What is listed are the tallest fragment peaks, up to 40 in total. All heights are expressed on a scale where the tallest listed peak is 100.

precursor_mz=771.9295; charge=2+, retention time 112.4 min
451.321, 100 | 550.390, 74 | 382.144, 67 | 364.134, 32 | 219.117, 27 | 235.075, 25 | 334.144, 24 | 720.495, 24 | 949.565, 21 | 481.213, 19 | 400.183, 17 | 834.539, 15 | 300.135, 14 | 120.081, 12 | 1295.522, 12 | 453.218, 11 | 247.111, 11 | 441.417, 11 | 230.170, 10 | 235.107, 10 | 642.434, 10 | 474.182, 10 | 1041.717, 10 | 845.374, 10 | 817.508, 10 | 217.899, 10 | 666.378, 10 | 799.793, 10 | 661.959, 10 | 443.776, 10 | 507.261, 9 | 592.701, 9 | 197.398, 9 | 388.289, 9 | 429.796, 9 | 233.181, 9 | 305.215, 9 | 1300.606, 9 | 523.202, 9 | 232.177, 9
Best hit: FSM[Oxidation]VIDNGIVK[TMTpro] - confident, 99%
Modified residues: oxidation on M3 and a TMTpro tag on K11
Monoisotopic mass: 1541.8448 Da
Intensity explained: 70%
Bond coverage: 8 of 10
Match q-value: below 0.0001
Protein: Peroxiredoxin-5, mitochondrial (Prdx5, P99029)
Protein positions: 177-187
Order taken from the database: F1-S2, G8-I9
Explained peaks:
y1: 451.321
y2: 550.390
y4: 720.495
y5: 834.539
y6: 949.565
b2: 235.107
b3: 382.144
b4: 481.213
y5-NH3: 817.508
b3-H2O: 364.134
a4: 453.218
int(M[Oxidation]V-CO): 219.117
int(SM[Oxidation]): 235.075
int(M[Oxidation]V): 247.111
int(SM[Oxidation]V): 334.144
int(IDNG): 400.183
immonium F: 120.081
whole tag: 305.215

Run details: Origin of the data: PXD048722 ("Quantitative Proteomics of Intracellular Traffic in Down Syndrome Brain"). The biological source of the sample is Mus musculus. Digestion enzyme: trypsin. The mass spectrometer was Orbitrap Fusion.